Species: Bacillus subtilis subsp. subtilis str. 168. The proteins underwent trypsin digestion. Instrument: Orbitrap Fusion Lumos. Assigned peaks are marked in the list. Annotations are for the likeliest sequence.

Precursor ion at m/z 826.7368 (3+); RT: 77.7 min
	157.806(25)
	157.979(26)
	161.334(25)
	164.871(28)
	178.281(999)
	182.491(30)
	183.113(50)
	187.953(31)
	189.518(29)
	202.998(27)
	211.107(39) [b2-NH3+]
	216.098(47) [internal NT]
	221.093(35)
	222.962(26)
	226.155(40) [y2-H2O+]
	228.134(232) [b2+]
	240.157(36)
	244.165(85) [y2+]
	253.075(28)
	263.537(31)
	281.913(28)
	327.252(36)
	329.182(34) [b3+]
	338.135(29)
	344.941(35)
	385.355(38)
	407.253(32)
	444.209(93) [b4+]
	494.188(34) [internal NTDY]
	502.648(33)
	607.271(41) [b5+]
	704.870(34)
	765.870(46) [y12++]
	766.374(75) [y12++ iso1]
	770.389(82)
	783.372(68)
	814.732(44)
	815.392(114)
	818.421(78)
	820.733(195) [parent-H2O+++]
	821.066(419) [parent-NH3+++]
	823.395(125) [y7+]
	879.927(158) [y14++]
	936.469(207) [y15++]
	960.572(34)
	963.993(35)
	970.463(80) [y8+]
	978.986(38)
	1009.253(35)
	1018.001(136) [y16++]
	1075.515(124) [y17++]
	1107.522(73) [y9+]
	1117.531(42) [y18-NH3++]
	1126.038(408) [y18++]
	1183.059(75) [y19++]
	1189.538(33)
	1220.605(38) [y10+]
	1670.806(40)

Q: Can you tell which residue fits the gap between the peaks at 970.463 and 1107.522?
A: The separation is 137.059, consistent with histidine (H) at residue mass 137.059.

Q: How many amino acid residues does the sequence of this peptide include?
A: The peptide has 20 residues.

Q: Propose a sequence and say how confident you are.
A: LNTDYIDLFYIHFPDEHTPK [confident]

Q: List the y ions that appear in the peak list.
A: y2, y7, y8, y9, y10, y12, y14, y15, y16, y17, y18 and y19.

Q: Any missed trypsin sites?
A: None.